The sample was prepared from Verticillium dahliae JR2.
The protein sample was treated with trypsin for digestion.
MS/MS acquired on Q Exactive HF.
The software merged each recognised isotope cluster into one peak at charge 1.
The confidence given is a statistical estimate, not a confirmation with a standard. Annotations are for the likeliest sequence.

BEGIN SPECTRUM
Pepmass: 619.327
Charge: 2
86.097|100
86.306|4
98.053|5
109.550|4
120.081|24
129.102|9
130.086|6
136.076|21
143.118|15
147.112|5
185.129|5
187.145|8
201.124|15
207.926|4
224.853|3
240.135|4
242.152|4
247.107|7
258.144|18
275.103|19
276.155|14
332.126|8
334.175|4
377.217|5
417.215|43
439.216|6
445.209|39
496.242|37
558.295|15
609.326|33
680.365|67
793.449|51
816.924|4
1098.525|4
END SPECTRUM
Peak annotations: 86.097 imm. L/I | 680.365 y6 | 793.449 y7 | 417.215 a4 | 445.209 b4 | 496.242 y4 | 609.326 y5 | 136.076 imm. Y | 275.103 b2 | 258.144 y2-H2O | 558.295 b5 | 276.155 y2 | 129.102 y1-H2O | 332.126 b3 | 247.107 a2 | 130.086 y1-NH3 | 439.216 y3 | 147.112 y1 | 185.129 LA internal | 334.175 YGL internal | 242.152 ALG internal
What it could be:
#1 [Gln->pyro-Glu]-QYGLLALGYEK - 99%
Formula: C59H88N12O17 | Matched intensity: 84% | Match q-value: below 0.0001